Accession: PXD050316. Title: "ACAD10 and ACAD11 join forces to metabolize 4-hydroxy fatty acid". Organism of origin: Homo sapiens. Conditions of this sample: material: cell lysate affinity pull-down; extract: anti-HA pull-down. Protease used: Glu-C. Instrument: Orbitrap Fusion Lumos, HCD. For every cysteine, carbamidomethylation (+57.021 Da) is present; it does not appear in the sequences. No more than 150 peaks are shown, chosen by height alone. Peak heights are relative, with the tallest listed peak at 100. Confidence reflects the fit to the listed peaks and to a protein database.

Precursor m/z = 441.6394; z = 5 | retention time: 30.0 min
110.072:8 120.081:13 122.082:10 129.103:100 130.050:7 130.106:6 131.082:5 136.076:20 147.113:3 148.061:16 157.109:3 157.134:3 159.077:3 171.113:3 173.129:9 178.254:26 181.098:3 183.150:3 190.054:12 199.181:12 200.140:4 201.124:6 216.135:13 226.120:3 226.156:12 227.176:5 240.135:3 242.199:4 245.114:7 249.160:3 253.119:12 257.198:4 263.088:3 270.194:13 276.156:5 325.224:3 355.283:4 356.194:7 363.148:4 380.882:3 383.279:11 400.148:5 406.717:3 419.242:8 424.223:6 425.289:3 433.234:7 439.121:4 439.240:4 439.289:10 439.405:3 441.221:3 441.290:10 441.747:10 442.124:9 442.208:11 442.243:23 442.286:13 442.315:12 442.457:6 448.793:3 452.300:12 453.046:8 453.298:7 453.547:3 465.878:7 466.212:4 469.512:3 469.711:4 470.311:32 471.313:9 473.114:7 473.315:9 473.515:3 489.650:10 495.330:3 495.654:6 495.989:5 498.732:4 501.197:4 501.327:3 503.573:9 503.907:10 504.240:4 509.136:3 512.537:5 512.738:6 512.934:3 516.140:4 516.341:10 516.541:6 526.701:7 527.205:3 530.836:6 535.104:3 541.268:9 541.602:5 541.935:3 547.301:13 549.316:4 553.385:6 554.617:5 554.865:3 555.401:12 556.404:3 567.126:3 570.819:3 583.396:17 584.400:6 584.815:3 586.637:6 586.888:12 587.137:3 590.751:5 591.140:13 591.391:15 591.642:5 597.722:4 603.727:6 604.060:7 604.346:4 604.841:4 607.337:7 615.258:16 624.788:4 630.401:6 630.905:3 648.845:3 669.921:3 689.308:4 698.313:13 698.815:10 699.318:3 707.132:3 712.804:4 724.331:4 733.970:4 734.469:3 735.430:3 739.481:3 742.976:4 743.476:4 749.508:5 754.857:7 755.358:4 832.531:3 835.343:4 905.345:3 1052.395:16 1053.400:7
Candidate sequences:
1. RLLSILLSKKPDDSHTHDE - 99%
Theoretical neutral mass: 2203.1597 Da
Mass error: +0.4 ppm
Matched intensity: 28%
Backbone bonds with an ion: 13 of 18
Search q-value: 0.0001
Protein match: A-kinase anchor protein 17A (AKAP17A, Q02040)
Protein positions: 437-455
Protein's organism: Homo sapiens
Precursor neutral mass: 2203.161 Da
Order not fixed by the main ion series: R1-L2, S8-K9, P11-D13, S14-H15
Fragment ions:
110.072,imm(H)
130.050,y1-18
148.061,y1
242.199,a2
263.088,y2
270.194,b2
355.283,a3
363.148,y6(2+)
383.279,b3
400.148,y3
442.315,a4
452.300,b4-18
465.878,y12(3+)
466.212,y12(3+) iso1
470.311,b4
471.313,b4 iso1
501.197,y4
503.573,y13(3+)
503.907,y13(3+) iso1
504.240,y13(3+) iso2
526.701,y9(2+)
527.205,y9(2+) iso1
541.268,y14(3+)
541.602,y14(3+) iso1
541.935,y14(3+) iso2
555.401,a5
556.404,a5 iso1
583.396,b5
584.400,b5 iso1
590.751,y10(2+)
689.308,y12-18(2+)
698.313,y12(2+)
698.815,y12(2+) iso1
699.318,y12(2+) iso2
754.857,y13(2+)
755.358,y13(2+) iso1
1052.395,y9
1053.400,y9 iso1